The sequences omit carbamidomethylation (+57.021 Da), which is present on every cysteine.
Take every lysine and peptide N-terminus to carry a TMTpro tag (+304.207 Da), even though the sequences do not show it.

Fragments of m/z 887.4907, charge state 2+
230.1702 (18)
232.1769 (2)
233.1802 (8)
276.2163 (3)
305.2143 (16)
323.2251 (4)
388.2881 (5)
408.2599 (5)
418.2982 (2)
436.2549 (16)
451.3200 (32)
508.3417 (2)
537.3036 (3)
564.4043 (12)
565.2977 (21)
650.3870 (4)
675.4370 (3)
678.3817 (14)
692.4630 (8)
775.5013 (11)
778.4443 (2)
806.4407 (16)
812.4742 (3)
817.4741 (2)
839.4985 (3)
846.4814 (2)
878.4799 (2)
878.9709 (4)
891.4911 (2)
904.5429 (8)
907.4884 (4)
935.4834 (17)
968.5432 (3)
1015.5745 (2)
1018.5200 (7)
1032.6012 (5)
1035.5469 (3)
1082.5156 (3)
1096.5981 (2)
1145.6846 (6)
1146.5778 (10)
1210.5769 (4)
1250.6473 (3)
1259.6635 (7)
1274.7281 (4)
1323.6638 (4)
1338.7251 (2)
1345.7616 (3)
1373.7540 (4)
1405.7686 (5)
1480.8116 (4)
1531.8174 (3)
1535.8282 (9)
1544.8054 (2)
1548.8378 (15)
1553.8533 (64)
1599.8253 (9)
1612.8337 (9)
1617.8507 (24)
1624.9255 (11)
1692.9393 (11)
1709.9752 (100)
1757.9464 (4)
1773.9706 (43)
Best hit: MEIQEM(ox)QLK - 50%; MELQEM(ox)QLK - 45%
Leucine and isoleucine cannot be told apart here.
Observed mass: 1772.967 Da
Peak annotations (best match): whole tag 305.2143; a1 408.2599; b1 436.2549; y1 451.3200; a2 537.3036; y2 564.4043; b2 565.2977; a3 650.3870; y3-NH3 675.4370; b3 678.3817; y3 692.4630; y4-CH4SO 775.5013; a4 778.4443; b4 806.4407; y4 839.4985; precursor-H2O++ 878.4799; precursor-NH3++ 878.9709; y5-CH4SO 904.5429; a5 907.4884; b5 935.4834; y5 968.5432; b6-CH4SO 1018.5200; y6-CH4SO 1032.6012; b6 1082.5156; y6 1096.5981; y7-CH4SO 1145.6846; b7-CH4SO 1146.5778; b7 1210.5769; b8-CH4SO 1259.6635; y8-CH4SO 1274.7281; b8 1323.6638; y8 1338.7251; precursor 1773.9706

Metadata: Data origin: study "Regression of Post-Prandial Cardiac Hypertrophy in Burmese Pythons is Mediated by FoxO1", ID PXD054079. The specimen is from Python bivittatus. The sample: material: heart ventricle tissue; mixed: pooled feeding timepoints (TMT multiplex). Peptides were produced with trypsin as the protease. These spectra were measured on Q Exactive HF-X. Multiply charged fragments may be listed at their singly charged m/z, since the data were charge-deconvoluted.